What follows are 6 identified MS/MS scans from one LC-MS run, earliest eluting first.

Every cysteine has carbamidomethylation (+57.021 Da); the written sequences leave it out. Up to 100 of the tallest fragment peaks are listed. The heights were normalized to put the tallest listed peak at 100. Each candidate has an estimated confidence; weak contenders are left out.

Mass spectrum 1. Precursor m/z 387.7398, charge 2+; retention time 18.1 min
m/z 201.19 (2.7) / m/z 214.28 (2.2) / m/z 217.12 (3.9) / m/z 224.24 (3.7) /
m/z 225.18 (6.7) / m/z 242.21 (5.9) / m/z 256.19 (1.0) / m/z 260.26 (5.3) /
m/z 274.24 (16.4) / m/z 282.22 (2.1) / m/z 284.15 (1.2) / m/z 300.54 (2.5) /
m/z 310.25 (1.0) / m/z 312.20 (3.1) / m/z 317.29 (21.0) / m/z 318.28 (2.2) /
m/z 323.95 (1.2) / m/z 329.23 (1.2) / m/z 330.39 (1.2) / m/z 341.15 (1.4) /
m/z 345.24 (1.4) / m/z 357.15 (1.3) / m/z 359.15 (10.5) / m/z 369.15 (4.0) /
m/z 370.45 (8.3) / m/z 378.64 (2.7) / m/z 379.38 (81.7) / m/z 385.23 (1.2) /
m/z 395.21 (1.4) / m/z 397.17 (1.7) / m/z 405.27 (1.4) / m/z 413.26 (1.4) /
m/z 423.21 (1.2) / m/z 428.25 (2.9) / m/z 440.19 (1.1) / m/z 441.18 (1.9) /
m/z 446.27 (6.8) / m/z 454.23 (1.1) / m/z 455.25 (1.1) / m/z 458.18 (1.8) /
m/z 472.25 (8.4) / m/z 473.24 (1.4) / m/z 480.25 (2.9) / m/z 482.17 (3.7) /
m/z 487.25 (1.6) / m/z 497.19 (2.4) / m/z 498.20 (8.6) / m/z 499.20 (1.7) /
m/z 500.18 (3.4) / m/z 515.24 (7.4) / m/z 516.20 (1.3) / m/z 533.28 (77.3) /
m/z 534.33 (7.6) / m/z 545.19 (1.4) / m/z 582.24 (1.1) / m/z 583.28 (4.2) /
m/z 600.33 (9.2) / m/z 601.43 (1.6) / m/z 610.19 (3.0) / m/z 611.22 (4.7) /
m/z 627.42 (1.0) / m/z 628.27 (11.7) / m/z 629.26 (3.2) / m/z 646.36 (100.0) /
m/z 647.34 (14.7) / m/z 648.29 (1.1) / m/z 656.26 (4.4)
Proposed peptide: KLSEGIK
Conf.: firm, 99%
Modifications: none
Matched intensity: 56%
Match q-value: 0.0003
Peak annotations: a2 214.28; b2-H2O 224.24; b2-NH3 225.18; y2 260.26; b3-NH3 312.20; y3 317.29; y4-H2O 428.25; y4 446.27; b5-H2O 497.19; b5-NH3 498.20; b5-NH3 isotope 499.20; y5 533.28; y5 isotope 534.33; a6 600.33; b6 628.27; y6 646.36; y6 isotope 647.34

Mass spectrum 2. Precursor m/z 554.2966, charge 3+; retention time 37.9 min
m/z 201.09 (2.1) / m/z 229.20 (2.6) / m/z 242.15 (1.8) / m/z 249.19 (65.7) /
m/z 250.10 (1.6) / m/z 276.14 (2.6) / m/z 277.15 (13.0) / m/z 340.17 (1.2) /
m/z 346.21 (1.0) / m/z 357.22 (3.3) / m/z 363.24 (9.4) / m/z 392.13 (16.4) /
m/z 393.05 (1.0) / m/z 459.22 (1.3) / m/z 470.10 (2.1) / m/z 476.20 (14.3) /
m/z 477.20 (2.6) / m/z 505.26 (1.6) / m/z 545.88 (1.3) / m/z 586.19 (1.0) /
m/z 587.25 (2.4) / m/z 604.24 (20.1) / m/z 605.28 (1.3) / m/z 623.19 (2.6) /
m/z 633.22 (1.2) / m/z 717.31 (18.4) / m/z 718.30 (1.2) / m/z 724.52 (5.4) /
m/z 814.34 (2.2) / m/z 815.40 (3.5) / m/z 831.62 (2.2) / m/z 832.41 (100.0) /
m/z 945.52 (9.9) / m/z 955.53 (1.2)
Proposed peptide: TLAMHFESLENLKK
Conf.: good, 90%
Modifications: none
Matched intensity: 2%
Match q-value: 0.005
Peak annotations: y10++ 623.19; y7 831.62

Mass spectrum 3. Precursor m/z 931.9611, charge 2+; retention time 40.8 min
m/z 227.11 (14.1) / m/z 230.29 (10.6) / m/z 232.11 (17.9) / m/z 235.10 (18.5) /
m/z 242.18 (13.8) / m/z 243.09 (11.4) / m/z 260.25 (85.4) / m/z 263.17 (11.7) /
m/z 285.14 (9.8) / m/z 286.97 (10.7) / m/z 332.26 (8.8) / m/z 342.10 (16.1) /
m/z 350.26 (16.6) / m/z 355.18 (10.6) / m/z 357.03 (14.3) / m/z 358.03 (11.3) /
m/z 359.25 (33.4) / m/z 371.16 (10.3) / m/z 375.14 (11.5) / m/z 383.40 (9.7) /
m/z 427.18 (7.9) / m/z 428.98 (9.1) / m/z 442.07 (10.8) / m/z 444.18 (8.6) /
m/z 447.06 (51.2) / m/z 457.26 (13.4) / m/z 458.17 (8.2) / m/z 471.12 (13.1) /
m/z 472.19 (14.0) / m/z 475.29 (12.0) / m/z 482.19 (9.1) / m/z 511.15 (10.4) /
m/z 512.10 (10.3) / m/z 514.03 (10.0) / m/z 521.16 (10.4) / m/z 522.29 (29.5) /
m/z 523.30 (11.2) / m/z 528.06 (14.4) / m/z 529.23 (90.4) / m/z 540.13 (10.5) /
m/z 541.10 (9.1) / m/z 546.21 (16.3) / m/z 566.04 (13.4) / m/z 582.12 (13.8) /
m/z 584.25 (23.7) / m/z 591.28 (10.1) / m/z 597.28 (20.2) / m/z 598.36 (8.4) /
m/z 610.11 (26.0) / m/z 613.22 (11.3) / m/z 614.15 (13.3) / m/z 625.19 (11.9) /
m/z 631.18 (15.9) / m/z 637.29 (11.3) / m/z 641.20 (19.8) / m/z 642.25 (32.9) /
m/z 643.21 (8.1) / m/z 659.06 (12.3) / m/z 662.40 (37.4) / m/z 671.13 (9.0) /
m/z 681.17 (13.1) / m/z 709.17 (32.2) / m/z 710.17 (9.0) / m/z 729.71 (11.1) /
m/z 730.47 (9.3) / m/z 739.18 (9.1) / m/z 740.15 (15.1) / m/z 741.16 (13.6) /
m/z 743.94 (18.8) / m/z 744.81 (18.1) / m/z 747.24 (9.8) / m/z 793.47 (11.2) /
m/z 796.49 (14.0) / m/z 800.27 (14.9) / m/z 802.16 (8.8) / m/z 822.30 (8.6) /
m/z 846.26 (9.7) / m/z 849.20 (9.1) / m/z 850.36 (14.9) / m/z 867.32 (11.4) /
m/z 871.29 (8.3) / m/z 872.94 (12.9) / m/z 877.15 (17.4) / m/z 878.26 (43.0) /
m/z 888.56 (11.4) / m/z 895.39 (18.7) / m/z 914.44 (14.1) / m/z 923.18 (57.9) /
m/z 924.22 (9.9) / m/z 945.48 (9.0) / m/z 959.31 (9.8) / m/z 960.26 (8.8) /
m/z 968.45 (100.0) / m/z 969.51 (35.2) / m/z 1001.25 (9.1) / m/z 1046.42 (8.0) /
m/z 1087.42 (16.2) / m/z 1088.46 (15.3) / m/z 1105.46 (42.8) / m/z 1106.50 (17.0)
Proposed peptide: QMDNGLVHPAYDYVLK
Conf.: firm, 99%
Modifications: none
Matched intensity: 39%
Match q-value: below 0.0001
Peak annotations: a2 232.11; y2 260.25; b3-H2O 357.03; y3 359.25; b3 375.14; b4-H2O 471.12; b4-NH3 472.19; y4 522.29; y4 isotope 523.30; b5-NH3 529.23; b5 546.21; y5 637.29; b6-H2O 641.20; b6-NH3 642.25; b6-NH3 isotope 643.21; b8 895.39; precursor-H2O++ 923.18; y8 968.45; y8 isotope 969.51; b10-NH3 1046.42; y9 1105.46; y9 isotope 1106.50

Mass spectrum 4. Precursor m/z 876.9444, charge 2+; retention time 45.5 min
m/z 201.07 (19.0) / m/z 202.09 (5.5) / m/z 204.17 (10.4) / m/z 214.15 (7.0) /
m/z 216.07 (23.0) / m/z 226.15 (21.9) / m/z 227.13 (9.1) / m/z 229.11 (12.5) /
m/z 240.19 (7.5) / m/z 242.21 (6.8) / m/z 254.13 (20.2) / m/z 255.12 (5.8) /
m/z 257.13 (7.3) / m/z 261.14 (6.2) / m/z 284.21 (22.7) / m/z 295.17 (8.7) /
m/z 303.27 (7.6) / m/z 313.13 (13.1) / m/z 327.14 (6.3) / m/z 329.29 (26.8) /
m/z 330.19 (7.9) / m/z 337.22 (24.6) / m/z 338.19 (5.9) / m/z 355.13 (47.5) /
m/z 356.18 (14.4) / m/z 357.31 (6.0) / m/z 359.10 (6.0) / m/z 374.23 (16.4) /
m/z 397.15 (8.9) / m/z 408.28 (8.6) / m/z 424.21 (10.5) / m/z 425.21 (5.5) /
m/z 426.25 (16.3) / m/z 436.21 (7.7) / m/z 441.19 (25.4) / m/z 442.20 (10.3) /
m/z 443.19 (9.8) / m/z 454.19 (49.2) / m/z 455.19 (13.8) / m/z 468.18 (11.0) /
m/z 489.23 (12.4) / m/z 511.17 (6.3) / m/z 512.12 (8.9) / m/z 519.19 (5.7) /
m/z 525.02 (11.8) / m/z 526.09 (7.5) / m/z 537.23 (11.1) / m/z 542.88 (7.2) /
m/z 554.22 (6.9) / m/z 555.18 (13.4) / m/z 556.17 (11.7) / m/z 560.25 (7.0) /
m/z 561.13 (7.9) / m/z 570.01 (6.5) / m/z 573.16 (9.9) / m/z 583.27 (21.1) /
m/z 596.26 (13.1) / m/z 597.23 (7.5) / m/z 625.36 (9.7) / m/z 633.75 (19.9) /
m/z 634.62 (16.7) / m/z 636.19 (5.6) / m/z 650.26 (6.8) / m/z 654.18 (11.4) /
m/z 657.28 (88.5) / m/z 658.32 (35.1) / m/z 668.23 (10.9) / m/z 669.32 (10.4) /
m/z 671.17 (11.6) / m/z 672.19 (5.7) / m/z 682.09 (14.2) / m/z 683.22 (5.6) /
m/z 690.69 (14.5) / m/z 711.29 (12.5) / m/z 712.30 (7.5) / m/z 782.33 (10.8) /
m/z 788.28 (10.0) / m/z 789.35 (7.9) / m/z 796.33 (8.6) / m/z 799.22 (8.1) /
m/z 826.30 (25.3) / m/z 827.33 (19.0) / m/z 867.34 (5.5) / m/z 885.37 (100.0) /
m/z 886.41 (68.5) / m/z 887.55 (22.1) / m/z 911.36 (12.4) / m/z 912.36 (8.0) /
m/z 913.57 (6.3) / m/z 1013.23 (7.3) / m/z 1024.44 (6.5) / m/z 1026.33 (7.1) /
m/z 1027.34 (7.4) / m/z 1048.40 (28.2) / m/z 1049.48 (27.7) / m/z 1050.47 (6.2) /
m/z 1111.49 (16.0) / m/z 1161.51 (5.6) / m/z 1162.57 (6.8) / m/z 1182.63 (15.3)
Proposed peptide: TNLLEASIEQAGYTSR
Conf.: good, 90%
Modifications: none
Matched intensity: 13%
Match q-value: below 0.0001
Peak annotations: b2 216.07; b3 329.29; b4-H2O 424.21; b5-NH3 554.22; y5 583.27; b6-NH3 625.36; y6 654.18; b7-H2O 711.29; y7 782.33; y8 911.36; y8 isotope 912.36; y9 1024.44; y10 1111.49; y11 1182.63

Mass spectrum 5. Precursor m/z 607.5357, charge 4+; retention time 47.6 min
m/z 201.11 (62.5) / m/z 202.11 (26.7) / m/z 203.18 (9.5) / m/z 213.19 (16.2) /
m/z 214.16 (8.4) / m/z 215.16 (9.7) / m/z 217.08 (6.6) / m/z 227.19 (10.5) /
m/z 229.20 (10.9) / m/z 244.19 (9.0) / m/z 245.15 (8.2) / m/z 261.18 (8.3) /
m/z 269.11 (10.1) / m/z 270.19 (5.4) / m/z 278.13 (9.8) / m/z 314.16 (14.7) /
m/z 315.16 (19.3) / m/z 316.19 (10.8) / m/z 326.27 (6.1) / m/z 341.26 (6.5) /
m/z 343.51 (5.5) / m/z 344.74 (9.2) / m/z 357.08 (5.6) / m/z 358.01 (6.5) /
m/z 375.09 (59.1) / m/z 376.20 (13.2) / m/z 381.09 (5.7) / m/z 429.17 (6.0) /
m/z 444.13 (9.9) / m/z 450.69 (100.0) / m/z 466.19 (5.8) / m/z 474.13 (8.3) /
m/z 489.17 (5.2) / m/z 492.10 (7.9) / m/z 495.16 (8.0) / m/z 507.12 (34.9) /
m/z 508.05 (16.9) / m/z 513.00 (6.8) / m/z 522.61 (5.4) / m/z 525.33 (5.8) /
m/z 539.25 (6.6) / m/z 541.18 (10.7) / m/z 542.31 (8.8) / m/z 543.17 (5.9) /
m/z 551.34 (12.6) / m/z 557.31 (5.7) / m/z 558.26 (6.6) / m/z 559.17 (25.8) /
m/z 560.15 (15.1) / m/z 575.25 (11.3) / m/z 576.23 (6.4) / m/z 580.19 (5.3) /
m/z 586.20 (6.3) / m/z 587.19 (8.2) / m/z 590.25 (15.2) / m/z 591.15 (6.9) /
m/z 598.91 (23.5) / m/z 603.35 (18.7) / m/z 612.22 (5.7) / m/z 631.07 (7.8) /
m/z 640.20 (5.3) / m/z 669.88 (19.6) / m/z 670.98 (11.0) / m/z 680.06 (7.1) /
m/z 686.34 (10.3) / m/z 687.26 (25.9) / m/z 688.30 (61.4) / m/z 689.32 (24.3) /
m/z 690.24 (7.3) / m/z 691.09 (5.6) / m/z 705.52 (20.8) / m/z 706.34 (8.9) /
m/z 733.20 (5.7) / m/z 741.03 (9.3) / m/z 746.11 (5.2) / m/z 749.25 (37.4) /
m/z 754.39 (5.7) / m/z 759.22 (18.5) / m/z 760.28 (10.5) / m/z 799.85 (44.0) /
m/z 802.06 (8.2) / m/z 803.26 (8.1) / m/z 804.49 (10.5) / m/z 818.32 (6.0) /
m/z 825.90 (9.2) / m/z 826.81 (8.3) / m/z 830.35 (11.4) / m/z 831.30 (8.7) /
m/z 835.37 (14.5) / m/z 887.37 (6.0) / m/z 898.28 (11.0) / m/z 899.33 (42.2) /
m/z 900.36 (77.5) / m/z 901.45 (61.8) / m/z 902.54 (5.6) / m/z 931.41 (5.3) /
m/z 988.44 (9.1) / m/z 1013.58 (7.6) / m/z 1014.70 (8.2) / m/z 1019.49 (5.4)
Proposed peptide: KDEADEAATSAMRDVFDTVPMK
Conf.: firm, 99%
Modifications: none
Matched intensity: 29%
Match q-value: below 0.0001
Peak annotations: b2 244.19; y2 278.13; b6++ 344.74; y3 375.09; y3 isotope 376.20; b4 444.13; y4 474.13; b5-H2O 541.18; y5-NH3 558.26; b5 559.17; y5 575.25; y11++ 669.88; b6 688.30; b6 isotope 689.32; y12++ 705.52; y13++ 749.25; b7 759.22; b7 isotope 760.28; y14++ 799.85; b8 830.35; b9 931.41

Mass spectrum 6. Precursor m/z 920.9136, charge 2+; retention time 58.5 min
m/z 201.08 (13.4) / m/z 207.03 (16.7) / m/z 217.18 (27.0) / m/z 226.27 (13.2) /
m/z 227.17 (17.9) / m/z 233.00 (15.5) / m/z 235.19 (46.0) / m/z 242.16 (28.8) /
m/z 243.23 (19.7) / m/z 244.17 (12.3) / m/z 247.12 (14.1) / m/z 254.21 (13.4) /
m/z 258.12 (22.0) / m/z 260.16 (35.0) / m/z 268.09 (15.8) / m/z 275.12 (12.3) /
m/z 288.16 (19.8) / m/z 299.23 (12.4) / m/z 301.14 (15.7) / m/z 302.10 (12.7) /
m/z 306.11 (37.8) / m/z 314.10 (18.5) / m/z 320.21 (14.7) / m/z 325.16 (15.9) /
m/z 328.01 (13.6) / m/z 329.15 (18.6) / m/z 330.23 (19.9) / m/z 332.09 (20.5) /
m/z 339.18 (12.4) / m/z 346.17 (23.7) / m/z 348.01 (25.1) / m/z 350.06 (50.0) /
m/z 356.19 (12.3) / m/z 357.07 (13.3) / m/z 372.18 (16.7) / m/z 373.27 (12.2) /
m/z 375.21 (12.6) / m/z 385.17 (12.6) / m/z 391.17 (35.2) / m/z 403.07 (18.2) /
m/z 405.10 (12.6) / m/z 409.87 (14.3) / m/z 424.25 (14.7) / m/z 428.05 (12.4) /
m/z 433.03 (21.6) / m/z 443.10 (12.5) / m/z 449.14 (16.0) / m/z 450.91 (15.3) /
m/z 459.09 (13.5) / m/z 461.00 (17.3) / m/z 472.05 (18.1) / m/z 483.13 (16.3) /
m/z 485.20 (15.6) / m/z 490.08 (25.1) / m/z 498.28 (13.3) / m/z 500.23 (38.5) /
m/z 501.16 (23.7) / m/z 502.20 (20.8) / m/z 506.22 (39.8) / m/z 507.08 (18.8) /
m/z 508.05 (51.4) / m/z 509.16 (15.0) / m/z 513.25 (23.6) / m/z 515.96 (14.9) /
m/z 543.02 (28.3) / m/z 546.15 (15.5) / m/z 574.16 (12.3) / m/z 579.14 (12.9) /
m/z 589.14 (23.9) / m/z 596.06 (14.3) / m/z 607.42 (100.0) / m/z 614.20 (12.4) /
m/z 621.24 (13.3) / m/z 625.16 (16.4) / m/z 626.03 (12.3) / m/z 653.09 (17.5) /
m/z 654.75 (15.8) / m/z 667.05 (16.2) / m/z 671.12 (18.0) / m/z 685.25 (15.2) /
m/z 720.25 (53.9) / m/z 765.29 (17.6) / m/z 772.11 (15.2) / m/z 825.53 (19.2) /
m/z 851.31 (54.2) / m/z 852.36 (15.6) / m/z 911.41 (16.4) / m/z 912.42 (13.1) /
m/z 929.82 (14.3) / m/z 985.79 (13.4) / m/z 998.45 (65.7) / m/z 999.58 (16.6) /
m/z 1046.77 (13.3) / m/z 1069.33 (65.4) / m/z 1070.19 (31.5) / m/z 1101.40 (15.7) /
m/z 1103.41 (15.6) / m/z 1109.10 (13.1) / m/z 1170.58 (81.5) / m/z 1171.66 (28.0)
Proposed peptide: SAM[Oxidation]SDYTAFMITDMLK
Conf.: firm, 99%
Modifications: oxidation on M3
Matched intensity: 40%
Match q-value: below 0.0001
Peak annotations: y2-H2O 242.16; y2 260.16; b3 306.11; y3 391.17; b5-H2O 490.08; y8++ 500.23; y4 506.22; b5 508.05; b5 isotope 509.16; y5 607.42; b6-H2O 653.09; b6 671.12; y6 720.25; b7 772.11; y7 851.31; y7 isotope 852.36; y8 998.45; y8 isotope 999.58; y9 1069.33; y9 isotope 1070.19; b10-H2O 1103.41; y10 1170.58; y10 isotope 1171.66

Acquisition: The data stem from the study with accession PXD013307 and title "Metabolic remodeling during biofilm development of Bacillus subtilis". The specimen is from Bacillus subtilis subsp. subtilis NCIB 3610 = ATCC 6051 = DSM 10. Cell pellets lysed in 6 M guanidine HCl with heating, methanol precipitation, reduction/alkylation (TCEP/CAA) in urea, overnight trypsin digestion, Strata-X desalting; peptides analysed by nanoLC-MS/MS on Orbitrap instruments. Conditions of this sample: strain: NCIB 3610; material: pellicle biofilm cells; time: 28 h. The protein sample was treated with trypsin for digestion. Frag. method: HCD. The fragment scans are low resolution (about ±0.5 m/z).